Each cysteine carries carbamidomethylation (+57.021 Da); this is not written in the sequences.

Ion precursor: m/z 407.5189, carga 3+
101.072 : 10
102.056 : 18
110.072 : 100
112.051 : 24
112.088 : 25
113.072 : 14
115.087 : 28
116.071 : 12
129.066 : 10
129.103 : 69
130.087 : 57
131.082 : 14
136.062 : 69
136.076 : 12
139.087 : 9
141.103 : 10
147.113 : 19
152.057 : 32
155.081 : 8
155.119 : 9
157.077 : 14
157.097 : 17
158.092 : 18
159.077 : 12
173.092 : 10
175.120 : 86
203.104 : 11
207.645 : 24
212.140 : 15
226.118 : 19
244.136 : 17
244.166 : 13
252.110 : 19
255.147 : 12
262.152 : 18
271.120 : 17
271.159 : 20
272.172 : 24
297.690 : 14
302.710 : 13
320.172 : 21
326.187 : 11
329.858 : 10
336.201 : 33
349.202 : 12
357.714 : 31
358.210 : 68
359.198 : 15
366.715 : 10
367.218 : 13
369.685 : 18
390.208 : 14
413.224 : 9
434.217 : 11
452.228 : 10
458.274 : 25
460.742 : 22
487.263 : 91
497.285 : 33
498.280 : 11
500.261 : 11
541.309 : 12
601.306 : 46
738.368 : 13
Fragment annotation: {"101.072": "imm(Q)", "110.072": "imm(H)", "112.088": "imm(R-NH3)", "158.092": "y1-NH3", "175.120": "y1", "203.104": "b2", "244.136": "y4++", "262.152": "y2", "369.685": "y6++", "390.208": "y3", "460.742": "y8-H3PO4++", "487.263": "y4", "601.306": "y5", "738.368": "y6"}
ID: TTS[Phospho]IHNPQSR (confident, 98%)
Molecular formula: C46H78N17O20P | Precursor error: +0.2 ppm | Backbone bonds with an ion: 7 of 9 | Neutral mass: 1219.535 Da | Stretches of unproven order: S3-I4

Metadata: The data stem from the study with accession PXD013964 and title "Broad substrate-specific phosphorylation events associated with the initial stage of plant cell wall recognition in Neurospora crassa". The biological source of the sample is Neurospora crassa. Spectra were acquired on Q Exactive.